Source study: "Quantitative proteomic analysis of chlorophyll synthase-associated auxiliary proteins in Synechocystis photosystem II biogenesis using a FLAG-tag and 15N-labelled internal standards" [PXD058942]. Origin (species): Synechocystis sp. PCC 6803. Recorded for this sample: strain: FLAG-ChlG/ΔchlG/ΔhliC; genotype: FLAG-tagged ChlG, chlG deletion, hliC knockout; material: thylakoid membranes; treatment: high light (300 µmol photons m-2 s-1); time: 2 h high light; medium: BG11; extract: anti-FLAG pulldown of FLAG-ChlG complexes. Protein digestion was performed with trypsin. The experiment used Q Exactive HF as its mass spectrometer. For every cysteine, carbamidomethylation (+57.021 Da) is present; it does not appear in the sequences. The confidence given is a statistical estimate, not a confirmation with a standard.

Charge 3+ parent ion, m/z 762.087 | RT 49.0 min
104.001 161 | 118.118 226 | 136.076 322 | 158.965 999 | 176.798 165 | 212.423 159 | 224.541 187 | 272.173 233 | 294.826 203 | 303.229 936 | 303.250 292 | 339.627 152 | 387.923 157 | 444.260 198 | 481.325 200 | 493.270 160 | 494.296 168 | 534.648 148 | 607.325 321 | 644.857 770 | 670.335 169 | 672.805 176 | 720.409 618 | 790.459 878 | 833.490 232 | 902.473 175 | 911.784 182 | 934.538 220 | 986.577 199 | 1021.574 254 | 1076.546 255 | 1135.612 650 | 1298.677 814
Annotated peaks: y5 at 607.325; y6 at 720.409; y7 at 833.490; y8 at 934.538; y9 at 1021.574; y10 at 1135.612; y11 at 1298.677; y16^2+ at 902.473; b4 at 481.325; b7 at 790.459; b8^2+ at 444.260; b9 at 986.577; imm Y at 136.076
First choice: KRPVPPDPVYNSTLLSMTIR (confidence 0.99)
Monoisotopic mass: 2283.2409 Da
From protein: Small ribosomal subunit protein uS7 (rpsG, P74229)
Residues: 9-28
Organism: Synechocystis sp.
Precursor neutral mass: 2283.239 Da
Order taken from the database: K1-V4, P5-D7, S16-R20